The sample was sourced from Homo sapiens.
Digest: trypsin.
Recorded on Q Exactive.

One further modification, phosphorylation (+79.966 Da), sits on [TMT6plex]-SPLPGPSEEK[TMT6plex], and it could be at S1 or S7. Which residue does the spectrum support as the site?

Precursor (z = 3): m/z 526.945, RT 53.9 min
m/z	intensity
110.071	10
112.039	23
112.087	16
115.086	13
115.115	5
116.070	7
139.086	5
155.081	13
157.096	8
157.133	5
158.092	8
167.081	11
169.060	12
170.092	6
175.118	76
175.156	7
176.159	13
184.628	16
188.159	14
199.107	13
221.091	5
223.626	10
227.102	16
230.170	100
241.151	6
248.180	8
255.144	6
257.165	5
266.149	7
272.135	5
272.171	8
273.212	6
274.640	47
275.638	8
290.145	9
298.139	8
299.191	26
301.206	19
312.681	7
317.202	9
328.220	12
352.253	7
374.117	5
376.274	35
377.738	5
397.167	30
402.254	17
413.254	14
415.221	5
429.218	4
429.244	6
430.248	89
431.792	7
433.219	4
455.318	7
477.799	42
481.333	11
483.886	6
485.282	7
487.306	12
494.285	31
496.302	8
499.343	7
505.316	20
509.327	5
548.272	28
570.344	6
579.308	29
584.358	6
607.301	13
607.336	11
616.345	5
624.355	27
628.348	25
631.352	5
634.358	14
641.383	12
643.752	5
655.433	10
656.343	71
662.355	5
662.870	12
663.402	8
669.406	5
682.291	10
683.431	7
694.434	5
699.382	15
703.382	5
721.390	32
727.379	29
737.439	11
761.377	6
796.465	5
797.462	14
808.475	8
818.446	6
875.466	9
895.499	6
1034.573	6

The location is S1: [TMT6plex]-S[Phospho]PLPGPSEEK[TMT6plex]. Supporting ion data: b1 at 397.167, b3 at 607.301 and y4 at 721.390. Fit: S1, not S7.

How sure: firm
Identified fragments:
ion	m/z
cleaved tag	230.17
y1	376.27
y4	721.39
precursor-H3PO4 3+	494.29
b1	397.17
a3	579.31
y2	505.32
y3	634.36
b3	607.30
y2-H2O	487.31
y6	875.47
b5-H3PO4	663.40
y5	818.45
b5	761.38
y4-H2O	703.38
y3-H2O	616.35
b3-H3PO4	509.33